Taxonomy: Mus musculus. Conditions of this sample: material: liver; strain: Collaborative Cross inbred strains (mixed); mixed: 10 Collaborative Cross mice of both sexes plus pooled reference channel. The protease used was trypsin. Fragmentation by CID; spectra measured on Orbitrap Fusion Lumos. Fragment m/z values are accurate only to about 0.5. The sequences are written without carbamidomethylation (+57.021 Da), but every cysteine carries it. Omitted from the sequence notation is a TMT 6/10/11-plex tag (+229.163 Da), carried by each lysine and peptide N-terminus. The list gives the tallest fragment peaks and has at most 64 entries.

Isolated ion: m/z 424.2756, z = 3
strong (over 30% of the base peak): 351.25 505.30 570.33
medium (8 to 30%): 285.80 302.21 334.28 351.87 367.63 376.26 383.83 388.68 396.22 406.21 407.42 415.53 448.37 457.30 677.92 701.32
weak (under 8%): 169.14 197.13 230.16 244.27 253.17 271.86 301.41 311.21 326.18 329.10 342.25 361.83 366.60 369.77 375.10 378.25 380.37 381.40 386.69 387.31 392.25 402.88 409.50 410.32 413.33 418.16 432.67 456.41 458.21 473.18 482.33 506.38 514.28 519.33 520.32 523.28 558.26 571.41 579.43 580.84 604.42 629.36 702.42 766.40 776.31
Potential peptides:
1. NILPVEK: 99%
Modifications: only the fixed ones; Molecular formula: C53[13C]8H105N11[15N]2O15; Bond coverage: 5 of 6; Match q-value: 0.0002; Measured neutral mass: 1269.805 Da; Order not fixed by the main ion series: N1-I2
Ion assignments:
285.80 → b3^2+
334.28 → b4^2+
351.25 → y4^2+
376.26 → y1
383.83 → b5^2+
448.37 → b6^2+
457.30 → b2
458.21 → b2 13C
505.30 → y2
506.38 → y2 13C
570.33 → b3
571.41 → b3 13C
604.42 → y3
701.32 → y4
702.42 → y4 13C
766.40 → b5